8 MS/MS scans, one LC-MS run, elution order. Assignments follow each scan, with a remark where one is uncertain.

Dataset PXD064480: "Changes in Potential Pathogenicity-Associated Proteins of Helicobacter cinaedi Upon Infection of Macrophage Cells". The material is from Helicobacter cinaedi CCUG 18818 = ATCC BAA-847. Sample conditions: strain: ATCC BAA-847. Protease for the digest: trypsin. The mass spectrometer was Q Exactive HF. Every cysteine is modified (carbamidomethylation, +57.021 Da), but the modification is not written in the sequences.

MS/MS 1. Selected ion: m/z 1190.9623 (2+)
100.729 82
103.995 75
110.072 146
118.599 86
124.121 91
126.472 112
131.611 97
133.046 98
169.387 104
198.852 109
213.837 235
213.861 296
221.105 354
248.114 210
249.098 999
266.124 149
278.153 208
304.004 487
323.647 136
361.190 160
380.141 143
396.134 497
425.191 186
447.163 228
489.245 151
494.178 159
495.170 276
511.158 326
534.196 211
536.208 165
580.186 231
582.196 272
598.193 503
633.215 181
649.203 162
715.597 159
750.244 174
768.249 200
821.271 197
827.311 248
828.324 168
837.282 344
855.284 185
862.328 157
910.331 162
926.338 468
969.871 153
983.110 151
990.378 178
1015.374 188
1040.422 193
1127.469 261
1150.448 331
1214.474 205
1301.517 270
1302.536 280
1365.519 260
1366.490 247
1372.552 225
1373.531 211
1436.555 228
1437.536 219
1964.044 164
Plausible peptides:
#1 QHMDSSTSAASSSNYCNQM(+15.99)MK	0.85
#2 QHMDSSTSAASSSNYCNQMM(+15.99)K	0.05
The site of the modification is ambiguous.
Molecular formula: C91H145N29O38S4; Precursor mass error: -3.7 ppm; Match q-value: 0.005; Residues the ladder does not order: Q1-H2, M3-A9, S11-N14, C16-Q18, M20-K21
Ion assignments for the leading candidate:
ion	m/z
imm. H	110.072
b2-H2O	248.114
b2-NH3	249.098
b2	266.124
y2	278.153
y3-CH4SO	361.190
b3-NH3	380.141
y3	425.191
y4-CH4SO	489.245
b4-H2O	494.178
b4-NH3	495.170
b5-NH3	582.196
y6	827.311
b18-H2O++	969.871
y7	990.378
y8-CH4SO	1040.422
y11-CH4SO	1301.517
y11	1365.519
y12-CH4SO	1372.552
b14-H2O	1373.531
y12	1436.555

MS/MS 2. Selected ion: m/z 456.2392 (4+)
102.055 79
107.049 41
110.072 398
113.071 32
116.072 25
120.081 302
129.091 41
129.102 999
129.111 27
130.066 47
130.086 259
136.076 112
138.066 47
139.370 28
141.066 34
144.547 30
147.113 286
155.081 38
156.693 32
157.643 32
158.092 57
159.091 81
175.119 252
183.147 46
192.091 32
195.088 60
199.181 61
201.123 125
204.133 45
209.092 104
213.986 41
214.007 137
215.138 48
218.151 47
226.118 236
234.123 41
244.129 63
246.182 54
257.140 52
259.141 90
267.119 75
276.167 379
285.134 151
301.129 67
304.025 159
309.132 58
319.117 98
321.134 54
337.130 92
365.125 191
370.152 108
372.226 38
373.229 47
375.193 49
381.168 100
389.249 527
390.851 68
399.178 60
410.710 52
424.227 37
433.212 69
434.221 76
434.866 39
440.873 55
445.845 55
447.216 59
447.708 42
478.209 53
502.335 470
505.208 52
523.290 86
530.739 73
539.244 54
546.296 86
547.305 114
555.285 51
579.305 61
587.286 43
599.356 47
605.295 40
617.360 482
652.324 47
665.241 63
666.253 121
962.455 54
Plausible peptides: unidentified

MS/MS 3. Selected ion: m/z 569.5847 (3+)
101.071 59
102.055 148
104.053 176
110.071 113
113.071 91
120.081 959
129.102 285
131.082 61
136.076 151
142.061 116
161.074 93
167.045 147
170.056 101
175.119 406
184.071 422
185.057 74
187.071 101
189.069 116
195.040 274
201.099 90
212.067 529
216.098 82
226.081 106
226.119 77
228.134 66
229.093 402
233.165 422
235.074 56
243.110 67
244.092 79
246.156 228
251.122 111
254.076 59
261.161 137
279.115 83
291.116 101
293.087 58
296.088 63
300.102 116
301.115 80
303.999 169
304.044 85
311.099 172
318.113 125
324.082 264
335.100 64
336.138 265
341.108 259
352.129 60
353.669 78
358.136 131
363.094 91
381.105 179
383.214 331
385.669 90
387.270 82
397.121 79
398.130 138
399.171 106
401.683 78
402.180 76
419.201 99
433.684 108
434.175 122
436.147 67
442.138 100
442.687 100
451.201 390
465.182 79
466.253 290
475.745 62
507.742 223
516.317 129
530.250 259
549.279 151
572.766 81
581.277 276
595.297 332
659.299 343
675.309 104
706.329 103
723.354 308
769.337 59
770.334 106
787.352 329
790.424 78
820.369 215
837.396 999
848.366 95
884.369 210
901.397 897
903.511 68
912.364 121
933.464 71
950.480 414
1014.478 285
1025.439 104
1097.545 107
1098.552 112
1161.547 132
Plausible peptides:
#1 NNEGMFINQEM(+15.99)HAR	0.99
Molecular formula: C69H107N23O24S2; Precursor mass error: +1.3 ppm; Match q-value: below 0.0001; Residues the ladder does not order: G4-M5
Ion assignments:
ion	m/z
imm. Q	101.071
imm. E	102.055
imm. M	104.053
imm. H	110.071
imm. F	120.081
int(GM-CO)	161.074
y1	175.119
int(EG)	187.071
int(GM)	189.069
a2	201.099
b2-NH3	212.067
int(NE-CO)	216.098
int(NE-H2O)	226.081
int(IN)	228.134
b2	229.093
int(FI-CO)	233.165
int(NQ)	243.110
int(NE)	244.092
y2	246.156
int(MF-CO)	251.122
int(FI)	261.161
int(MF)	279.115
int(EGM-H2O)	300.102
int(NEG)	301.115
int(EGM)	318.113
int(GMF)	336.138
b3-NH3	341.108
b3	358.136
y3	383.214
y6-NH3++	385.669
b4-NH3	398.130
y7-CH4SO++	419.201
y7-NH3++	442.687
y7++	451.201
int(EGMF)	465.182
y4-CH4SO	466.253
y8-CH4SO++	475.745
y8++	507.742
y4	530.250
y9-CH4SO++	549.279
y9-NH3++	572.766
y9++	581.277
y5-CH4SO	595.297
y5	659.299
y11++	675.309
y6-CH4SO	723.354
y6-H2O	769.337
y6	787.352
y7-CH4SO	837.396
y7-NH3	884.369
y7	901.397
y8-CH4SO	950.480
y8	1014.478
y9-CH4SO	1097.545
y9-CH4SO isotope	1098.552
y9	1161.547

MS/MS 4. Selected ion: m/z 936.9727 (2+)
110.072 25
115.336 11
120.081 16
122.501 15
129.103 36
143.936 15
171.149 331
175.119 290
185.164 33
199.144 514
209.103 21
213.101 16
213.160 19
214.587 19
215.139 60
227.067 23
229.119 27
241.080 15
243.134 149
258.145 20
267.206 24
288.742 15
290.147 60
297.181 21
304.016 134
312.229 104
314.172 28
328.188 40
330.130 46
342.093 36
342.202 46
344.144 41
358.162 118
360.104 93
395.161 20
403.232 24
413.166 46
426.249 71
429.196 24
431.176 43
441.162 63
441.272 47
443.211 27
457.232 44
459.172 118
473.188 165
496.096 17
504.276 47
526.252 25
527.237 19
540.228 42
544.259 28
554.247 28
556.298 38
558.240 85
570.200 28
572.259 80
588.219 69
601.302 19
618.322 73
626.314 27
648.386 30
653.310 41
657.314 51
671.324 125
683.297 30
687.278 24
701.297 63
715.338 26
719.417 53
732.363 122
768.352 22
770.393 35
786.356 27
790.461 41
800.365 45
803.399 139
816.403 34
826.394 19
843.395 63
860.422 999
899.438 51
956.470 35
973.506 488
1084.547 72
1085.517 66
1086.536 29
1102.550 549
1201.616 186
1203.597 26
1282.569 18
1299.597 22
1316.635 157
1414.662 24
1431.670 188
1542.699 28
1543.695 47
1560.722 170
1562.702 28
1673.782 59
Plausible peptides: unassigned

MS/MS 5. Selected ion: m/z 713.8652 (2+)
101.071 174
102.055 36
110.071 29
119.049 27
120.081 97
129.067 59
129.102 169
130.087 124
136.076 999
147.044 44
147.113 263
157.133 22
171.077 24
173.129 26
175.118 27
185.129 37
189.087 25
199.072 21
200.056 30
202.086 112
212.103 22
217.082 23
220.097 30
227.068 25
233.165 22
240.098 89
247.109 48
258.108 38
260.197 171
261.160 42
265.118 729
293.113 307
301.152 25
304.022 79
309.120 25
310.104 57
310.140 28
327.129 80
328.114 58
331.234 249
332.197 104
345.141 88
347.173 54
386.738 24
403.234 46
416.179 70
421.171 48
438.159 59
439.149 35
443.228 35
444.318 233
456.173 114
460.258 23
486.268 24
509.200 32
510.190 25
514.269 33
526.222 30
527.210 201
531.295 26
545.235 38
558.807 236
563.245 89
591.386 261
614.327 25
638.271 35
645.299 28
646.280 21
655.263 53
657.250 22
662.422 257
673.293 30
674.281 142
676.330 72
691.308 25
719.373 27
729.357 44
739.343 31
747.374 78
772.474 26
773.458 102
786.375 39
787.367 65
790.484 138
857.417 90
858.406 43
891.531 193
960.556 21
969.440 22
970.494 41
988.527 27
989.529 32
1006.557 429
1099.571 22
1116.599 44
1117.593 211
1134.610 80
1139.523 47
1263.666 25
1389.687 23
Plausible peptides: unknown

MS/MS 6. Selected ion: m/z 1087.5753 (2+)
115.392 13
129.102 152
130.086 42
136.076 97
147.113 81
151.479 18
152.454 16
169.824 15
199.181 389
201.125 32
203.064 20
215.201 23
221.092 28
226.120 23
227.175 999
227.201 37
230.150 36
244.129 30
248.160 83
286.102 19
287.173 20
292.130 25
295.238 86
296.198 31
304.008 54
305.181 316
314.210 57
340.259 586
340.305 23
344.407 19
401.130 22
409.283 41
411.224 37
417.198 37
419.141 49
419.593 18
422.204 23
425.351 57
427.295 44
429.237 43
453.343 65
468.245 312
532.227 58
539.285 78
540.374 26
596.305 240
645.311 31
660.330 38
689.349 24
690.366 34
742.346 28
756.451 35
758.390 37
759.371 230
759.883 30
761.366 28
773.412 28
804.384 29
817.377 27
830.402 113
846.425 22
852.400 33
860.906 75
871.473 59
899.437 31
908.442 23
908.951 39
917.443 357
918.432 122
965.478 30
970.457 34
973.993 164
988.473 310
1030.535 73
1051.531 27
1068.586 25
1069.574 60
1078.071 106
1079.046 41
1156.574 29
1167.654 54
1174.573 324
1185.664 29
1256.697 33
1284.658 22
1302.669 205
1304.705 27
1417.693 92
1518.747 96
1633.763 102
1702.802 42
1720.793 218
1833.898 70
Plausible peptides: no reliable match

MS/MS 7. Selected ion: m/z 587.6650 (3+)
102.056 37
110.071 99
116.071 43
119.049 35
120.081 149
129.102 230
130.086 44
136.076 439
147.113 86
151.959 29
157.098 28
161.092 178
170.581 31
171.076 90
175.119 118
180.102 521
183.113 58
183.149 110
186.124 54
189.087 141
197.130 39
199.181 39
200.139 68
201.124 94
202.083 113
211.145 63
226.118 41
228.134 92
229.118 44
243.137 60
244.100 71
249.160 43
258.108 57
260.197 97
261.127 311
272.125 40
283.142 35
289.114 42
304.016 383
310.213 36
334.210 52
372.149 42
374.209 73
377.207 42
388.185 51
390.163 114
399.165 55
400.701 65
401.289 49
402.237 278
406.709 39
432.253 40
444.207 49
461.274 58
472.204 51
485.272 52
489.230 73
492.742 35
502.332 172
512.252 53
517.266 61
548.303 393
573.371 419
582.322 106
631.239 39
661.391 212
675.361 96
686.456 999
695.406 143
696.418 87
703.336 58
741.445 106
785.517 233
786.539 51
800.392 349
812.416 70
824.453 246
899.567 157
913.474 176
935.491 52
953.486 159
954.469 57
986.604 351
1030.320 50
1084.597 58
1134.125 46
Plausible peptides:
#1 LNKEPIIEYLSSNIK	0.99
Molecular formula: C80H133N19O25; Precursor mass error: +0.7 ppm; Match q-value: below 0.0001; Residues the ladder does not order: L1-N2, K3-E4, S12-N13
Ion assignments:
ion	m/z
imm. E	102.056
y1-H2O	129.102
y1-NH3	130.086
imm. Y	136.076
y1	147.113
a2	200.139
b2	228.134
b4++	243.137
y2	260.197
int(SSN)	289.114
y4	461.274
b4	485.272
y5	548.303
b5	582.322
y6	661.391
b6	695.406
y7	824.453
y8-H2O	935.491
y8	953.486

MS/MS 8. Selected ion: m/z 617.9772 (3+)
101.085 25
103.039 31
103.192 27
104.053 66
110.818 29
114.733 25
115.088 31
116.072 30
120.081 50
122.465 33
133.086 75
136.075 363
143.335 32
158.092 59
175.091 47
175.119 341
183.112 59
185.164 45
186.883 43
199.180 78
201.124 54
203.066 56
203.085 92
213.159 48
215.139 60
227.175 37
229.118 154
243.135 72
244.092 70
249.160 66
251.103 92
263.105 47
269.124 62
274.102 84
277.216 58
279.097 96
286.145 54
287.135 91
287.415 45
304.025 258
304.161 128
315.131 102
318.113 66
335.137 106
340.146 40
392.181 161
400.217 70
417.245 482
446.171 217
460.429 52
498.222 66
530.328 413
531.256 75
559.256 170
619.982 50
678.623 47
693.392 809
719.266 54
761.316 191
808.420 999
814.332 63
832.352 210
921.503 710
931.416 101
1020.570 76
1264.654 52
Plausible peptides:
#1 MADQISDAVLDYIIER	0.99
Molecular formula: C80H130N20O28S; Precursor mass error: +0.7 ppm; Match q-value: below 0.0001; Residues the ladder does not order: M1-A2, S6-D7
Ion assignments:
ion	m/z
imm. M	104.053
imm. Y	136.075
y1-NH3	158.092
a2	175.091
y1	175.119
int(IS-H2O)	183.112
int(VL-CO)	185.164
int(II-CO)	199.180
int(IS)	201.124
int(SD)	203.066
b2	203.085
int(VL)	213.159
int(IE-CO)	215.139
int(II)	227.175
int(LD)	229.118
int(IE)	243.135
int(DQ)	244.092
int(DY-CO)	251.103
int(SDA)	274.102
int(DY)	279.097
y2-NH3	287.135
y2	304.161
int(ADQ)	315.131
b3	318.113
int(LDY)	392.181
y3-NH3	400.217
y3	417.245
b4	446.171
y4	530.328
a5	531.256
b5	559.256
y5	693.392
b7	761.316
y6	808.420
b8-H2O	814.332
b8	832.352
y7	921.503
b9	931.416
y8	1020.570